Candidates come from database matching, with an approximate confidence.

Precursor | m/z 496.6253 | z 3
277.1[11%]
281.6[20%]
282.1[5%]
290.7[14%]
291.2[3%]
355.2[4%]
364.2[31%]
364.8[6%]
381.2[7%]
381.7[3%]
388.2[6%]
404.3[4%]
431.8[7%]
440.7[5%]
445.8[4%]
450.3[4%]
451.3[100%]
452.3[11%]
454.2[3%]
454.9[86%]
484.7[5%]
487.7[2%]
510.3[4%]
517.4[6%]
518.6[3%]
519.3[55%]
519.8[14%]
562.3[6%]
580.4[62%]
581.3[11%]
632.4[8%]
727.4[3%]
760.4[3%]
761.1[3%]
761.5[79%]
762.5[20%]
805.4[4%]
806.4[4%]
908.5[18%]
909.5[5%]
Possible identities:
* [TMTpro]-VLDEFEK[TMTpro]	very high
Modified residues: a TMTpro tag on the N-terminus and a TMTpro tag on K7
Monoisotopic mass: 1486.8528 Da
Precursor error: +0.8 ppm
Matched intensity: 82%
Cleavages seen: 6 of 6
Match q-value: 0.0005
Protein match: Alpha-glucosides-binding periplasmic protein AglE (KY5_3136, A0A291Q9P4)
Organism: Streptomyces formicae
Neutral mass: 1486.854 Da
Order taken from the database: none
Ions assigned:
y1 451.3
y2 580.4
y2^2 290.7
y3 727.4
y3^2 364.2
b1 404.3
b2 517.4
b3 632.4
b4 761.5
b4^2 381.2
b5 908.5
b5^2 454.9
b6^2 519.3
y2-18 562.3
b5-18^2 445.8
b6-18^2 510.3
y1 13C 452.3
y2 13C 581.3
b4 13C 762.5
b5 13C 909.5

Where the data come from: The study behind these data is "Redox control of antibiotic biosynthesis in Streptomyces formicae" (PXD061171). The sample is from Streptomyces formicae. Recorded for this sample: material: whole-cell biomass; medium: SFM agar; time: 5 days growth. Enzyme used for proteolysis: trypsin. Acquired on Orbitrap Eclipse with CID. Low-resolution MS/MS; allow 0.5 m/z on fragment masses.